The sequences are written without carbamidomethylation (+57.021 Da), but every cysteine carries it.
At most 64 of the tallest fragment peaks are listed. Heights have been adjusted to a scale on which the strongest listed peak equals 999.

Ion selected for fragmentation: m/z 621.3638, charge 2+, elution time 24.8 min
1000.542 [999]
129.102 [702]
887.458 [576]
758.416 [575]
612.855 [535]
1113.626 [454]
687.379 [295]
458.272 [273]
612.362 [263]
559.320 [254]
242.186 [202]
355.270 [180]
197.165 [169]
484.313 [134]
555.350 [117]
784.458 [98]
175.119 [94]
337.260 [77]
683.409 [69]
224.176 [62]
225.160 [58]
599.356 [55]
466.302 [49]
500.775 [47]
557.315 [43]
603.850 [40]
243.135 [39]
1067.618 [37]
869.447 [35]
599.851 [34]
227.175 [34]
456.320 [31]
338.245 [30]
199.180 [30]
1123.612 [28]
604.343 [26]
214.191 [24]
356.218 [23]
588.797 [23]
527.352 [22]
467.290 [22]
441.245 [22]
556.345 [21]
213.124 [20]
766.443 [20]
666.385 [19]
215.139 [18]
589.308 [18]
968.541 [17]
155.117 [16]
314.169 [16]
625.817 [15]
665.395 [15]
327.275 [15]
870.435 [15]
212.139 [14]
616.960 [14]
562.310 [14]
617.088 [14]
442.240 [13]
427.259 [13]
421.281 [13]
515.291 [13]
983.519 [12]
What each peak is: 175.119: y1 +R, 458.272: y4 +PSV, 559.320: y5 +T, 687.379: y6 +Q, 758.416: y7 +A, 887.458: y8 +E, 1000.542: y9 +L, 500.775: y9^2+, 1113.626: y10 +L, 557.315: y10^2+, 242.186: b2 +KL, 355.270: b3 +L, 484.313: b4 +E, 555.350: b5 +A, 683.409: b6 +Q, 784.458: b7 +T, 968.541: b9 +PS, 1067.618: b10 +V, 441.245: y4-NH3, 869.447: y8-H2O, 870.435: y8-NH3, 983.519: y9-NH3, 224.176: b2-H2O, 225.160: b2-NH3, 337.260: b3-H2O, 338.245: b3-NH3, 466.302: b4-H2O, 467.290: b4-NH3, 665.395: b6-H2O, 666.385: b6-NH3, 766.443: b7-H2O, 214.191: a2, 327.275: a3, 456.320: a4, 527.352: a5, 612.362: precursor-H2O^2+, 612.855: precursor-NH3^2+, 199.180: int(LL-CO), 215.139: int(LE-CO), 227.175: int(LL), 243.135: int(LE), 314.169: int(LEA), 356.218: int(LLE)
Likeliest peptide: KLLEAQTPSVR
Posterior probability: 99%
Modified residues: none | Calculated mass: 1240.7139 Da | Order not fixed by the main ion series: P8-S9

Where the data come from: Conditions of this sample: run type: standard. Fragmentation | HCD. Origin: chemical peptide synthesis.